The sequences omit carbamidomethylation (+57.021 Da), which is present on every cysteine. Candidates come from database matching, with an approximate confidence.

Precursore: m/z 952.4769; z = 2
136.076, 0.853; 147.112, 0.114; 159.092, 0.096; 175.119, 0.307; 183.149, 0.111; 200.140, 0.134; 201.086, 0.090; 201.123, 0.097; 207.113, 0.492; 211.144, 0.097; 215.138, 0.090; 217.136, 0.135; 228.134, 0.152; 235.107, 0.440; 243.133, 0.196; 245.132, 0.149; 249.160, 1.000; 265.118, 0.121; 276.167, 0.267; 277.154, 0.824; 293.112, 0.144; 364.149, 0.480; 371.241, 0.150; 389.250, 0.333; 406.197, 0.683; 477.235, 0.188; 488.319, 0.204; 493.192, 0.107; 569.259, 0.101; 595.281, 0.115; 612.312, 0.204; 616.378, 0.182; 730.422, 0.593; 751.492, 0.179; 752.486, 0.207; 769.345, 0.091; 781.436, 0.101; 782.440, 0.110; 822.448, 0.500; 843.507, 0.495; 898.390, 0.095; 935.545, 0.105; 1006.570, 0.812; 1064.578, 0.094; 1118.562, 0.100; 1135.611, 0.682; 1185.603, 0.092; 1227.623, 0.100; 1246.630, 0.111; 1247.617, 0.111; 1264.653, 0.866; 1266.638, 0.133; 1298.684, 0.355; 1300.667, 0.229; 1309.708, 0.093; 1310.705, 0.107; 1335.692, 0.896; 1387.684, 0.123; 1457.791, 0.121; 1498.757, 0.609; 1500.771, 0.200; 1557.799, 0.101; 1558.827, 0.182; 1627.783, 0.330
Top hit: YLEYAEEYLNQVLTR, 99%
Mods: none
Monoisotopic mass: 1902.9363 Da
Error: +1.5 ppm
Bond coverage: 13 of 14
Precursor neutral mass: 1902.939 Da
Assignments: immonium Y at 136.076, y1 at 175.119, int(LN-CO) at 200.140, int(AE) at 201.086, int(YA-CO) at 207.113, int(LT) at 215.138, int(LN) at 228.134, int(YA) at 235.107, int(LE) at 243.133, a2 at 249.160, int(EY-CO) at 265.118, y2 at 276.167, b2 at 277.154, int(EY) at 293.112, int(EYA) at 364.149, y3-H2O at 371.241, y3 at 389.250, b3 at 406.197, int(LEYA) at 477.235, y4 at 488.319, int(EYAE) at 493.192, b4 at 569.259, y5 at 616.378, y6 at 730.422, b6 at 769.345, y7 at 843.507, b7 at 898.390, y8 at 1006.570, y9 at 1135.611, y10-H2O at 1246.630, y10-NH3 at 1247.617, y10 at 1264.653, y11 at 1335.692, y12 at 1498.757, y13 at 1627.783

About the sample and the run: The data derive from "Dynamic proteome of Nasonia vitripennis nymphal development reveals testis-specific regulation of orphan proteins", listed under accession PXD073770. Taxon: Nasonia vitripennis. Digest: trypsin. The instrument used was Q Exactive HF.